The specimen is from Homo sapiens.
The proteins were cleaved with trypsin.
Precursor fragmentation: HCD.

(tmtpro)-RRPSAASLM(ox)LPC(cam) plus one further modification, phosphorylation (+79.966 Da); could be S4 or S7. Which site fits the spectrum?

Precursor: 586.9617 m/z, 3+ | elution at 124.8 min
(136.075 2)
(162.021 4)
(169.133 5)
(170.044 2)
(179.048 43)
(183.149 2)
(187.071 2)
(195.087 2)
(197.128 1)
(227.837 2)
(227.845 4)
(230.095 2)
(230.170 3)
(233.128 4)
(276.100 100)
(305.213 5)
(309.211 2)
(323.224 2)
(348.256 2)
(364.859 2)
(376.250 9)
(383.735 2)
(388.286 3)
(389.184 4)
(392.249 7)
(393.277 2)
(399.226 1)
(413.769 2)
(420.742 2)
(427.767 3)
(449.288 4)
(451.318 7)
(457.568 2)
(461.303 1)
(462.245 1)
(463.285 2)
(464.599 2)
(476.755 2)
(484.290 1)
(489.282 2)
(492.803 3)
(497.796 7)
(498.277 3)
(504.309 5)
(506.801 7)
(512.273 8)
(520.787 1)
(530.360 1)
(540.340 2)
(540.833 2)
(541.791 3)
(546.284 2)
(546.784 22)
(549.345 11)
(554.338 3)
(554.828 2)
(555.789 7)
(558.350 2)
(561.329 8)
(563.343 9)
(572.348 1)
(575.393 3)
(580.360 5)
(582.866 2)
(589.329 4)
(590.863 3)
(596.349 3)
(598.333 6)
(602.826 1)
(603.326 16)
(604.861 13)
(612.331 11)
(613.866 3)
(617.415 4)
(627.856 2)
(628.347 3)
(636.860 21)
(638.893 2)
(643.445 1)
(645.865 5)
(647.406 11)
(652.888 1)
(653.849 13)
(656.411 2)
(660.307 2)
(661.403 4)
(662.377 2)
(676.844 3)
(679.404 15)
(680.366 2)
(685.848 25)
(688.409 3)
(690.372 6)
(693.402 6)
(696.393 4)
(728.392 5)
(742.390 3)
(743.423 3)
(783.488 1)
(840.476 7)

There is a fit between b5++ at 476.755 and b6++ at 512.273 and S4, and none between b5++ at 476.755 and b6++ at 512.273 and S7. The site is S4, that is, (tmtpro)-RRPS(ph)AASLM(ox)LPC(cam).

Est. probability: 0.99
Fragment matches:
179.048: y1+
276.100: y2+
389.184: y3+
617.415: b2+
309.211: b2++
476.755: b5++
512.273: b6++
555.789: b7++
612.331: b8++
685.848: b9++
742.390: b10++
783.488: b4-H3PO4+
392.249: b4-H3PO4++
427.767: b5-H3PO4++
463.285: b6-H3PO4++
506.801: b7-H3PO4++
546.784: b7-H2O++
563.343: b8-H3PO4++
603.326: b8-H2O++
636.860: b9-H3PO4++
676.844: b9-H2O++
693.402: b10-H3PO4++
305.213: tag ion